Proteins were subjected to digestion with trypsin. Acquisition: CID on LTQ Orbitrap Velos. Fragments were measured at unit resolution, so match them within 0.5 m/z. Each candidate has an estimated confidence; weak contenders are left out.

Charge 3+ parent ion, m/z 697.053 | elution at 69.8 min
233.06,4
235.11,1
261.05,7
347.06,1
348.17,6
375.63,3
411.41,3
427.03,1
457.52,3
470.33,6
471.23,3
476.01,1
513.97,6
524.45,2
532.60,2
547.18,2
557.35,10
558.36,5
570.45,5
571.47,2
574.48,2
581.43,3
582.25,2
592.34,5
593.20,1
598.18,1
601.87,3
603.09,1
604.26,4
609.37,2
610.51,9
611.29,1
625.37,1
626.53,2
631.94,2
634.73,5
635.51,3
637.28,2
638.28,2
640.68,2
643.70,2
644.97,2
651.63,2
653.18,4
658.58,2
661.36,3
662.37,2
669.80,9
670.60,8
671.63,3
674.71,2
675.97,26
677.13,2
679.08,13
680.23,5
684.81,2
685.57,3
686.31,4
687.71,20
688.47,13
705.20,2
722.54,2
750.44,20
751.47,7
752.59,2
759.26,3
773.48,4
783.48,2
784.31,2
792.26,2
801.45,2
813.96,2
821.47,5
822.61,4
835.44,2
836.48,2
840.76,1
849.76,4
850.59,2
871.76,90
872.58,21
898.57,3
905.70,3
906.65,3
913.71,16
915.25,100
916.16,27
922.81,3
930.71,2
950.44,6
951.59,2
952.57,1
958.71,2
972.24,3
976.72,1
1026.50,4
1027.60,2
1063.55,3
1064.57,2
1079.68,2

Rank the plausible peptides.
M(+15.99)ISPQINLLLEAPELVHR (almost certain)

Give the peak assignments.
233.06 -> a2 | 261.05 -> b2 | 348.17 -> b3 | 610.51 -> y16^3+ | 686.31 -> b6 | 750.44 -> y6 | 751.47 -> y6 13C | 821.47 -> y7 | 871.76 -> y15^2+ | 913.71 -> b8 | 915.25 -> y16^2+ | 950.44 -> y8 | 951.59 -> y8 13C | 1026.50 -> b9 | 1027.60 -> b9 13C | 1063.55 -> y9 | 1064.57 -> y9 13C

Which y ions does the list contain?
y6, y7, y8, y9, y15 and y16.

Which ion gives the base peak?
m/z 915.25 is assigned as y16^2+, that is, the last 16 residues (SPQINLLLEAPELVHR), charge 2+.

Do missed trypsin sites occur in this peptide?
Missed cleavages: none.

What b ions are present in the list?
b2, b3, b6, b8 and b9.